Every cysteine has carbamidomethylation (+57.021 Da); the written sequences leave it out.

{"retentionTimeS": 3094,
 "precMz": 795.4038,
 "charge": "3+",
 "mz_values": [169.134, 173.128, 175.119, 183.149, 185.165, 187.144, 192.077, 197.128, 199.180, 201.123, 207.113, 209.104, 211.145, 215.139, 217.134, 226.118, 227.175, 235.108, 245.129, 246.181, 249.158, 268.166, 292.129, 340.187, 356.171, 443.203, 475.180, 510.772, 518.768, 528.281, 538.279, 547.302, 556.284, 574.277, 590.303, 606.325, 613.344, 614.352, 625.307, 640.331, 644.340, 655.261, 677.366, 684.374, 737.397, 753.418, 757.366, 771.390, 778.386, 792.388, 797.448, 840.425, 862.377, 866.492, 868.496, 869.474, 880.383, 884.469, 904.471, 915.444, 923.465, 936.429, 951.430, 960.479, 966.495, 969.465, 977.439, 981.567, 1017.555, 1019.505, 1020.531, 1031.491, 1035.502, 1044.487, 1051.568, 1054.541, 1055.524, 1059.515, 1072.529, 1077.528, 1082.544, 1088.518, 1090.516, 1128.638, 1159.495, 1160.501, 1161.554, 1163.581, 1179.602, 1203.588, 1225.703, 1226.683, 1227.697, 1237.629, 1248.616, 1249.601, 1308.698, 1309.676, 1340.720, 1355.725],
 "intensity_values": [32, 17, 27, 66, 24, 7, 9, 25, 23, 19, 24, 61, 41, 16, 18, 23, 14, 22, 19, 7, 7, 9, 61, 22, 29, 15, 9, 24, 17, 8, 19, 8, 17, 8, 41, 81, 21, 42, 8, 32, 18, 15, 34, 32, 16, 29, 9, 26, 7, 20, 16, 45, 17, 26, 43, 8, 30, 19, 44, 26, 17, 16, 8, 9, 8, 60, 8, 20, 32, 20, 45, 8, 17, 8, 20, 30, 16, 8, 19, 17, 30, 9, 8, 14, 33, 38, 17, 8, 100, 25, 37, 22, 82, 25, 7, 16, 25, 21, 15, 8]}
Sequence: AHFSISNSAEDPFIAIHAESKL
Reliability: 0.99
Lower-ranked matches: none in contention
Calculated mass: 2383.1808 Da
Share of listed intensity explained: 20%
Cleavages seen: 15 of 21
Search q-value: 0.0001
Peak annotations: 547.302 = y5, 684.374 = y6, 797.448 = y7, 868.496 = y8, 981.567 = y9, 1128.638 = y10, 1225.703 = y11, 613.344 = y11++, 1340.720 = y12, 209.104 = b2, 356.171 = b3, 443.203 = b4, 556.284 = b5, 757.366 = b7, 915.444 = b9, 1044.487 = b10, 1159.495 = b11, 1019.505 = b19++, 538.279 = b5-H2O, 625.307 = b6-H2O, 1160.501 = b11 iso1

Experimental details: Digestion protease: trypsin.